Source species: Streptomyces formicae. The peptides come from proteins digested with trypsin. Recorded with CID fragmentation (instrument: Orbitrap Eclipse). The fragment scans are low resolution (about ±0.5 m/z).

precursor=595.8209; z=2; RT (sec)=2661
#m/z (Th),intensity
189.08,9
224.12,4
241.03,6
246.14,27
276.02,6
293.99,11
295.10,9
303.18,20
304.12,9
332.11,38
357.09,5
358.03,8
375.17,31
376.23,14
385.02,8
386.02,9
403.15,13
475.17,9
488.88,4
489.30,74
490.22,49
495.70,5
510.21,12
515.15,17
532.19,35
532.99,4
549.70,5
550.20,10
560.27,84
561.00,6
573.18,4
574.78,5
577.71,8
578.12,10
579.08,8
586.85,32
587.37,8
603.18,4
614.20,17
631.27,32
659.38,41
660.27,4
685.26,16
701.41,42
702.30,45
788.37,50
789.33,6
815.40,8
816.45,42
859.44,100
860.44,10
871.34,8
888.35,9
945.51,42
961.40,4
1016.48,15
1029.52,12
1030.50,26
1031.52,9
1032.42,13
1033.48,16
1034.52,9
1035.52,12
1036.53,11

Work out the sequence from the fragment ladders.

At charge 2+, a precursor m/z of 595.8209 gives a neutral mass of 1189.627 Da.

We read the y series from the C-terminus, starting from water plus a proton (19.018):
y2 246.14: +227.12 = a gap, perhaps A + R, or L/I + N, or Q + V
y3 375.17: +129.03 = E
y4 490.22: +115.05 = D
y6 702.30: +212.08 = a gap, perhaps D + P, or L/I + V
y7 815.40: +113.10 = L/I
MH+ - last y ion: 375.23 = A with the terminal +304.21

Start at 1.007 (a proton) and follow the b series from the N-terminus:
b1 376.23: +375.22 = A with the terminal +304.21
b2 489.30: +113.07 = L/I
b4 701.41: +212.11 = a gap, perhaps D + P, or L/I + V
b5 816.45: +115.04 = D
b6 945.51: +129.06 = E
b7 1016.48: +70.97 = A
The last b ion falls 156.14 short of MH+ minus water, which corresponds to R

Putting the steps together: (tmtpro)-AL{212.11}DEAR. This is not a full sequence. I and L are not distinguished.

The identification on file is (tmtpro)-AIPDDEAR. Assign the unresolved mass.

- PD: calculated 212.080, observed 212.11
The peptide's calculated mass is 1189.626 Da.

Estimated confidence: secure, 99%
Peak annotations: y2 = 246.14 | y5²⁺ = 303.18 | y3-H2O = 357.09 | y3 = 375.17 | b1 = 376.23 | b2 = 489.30 | y4 = 490.22 | prec-H2O²⁺ = 586.85 | y6-NH3 = 685.26 | b4 = 701.41 | y6 = 702.30 | y7 = 815.40 | b5 = 816.45 | b6 = 945.51 | b7 = 1016.48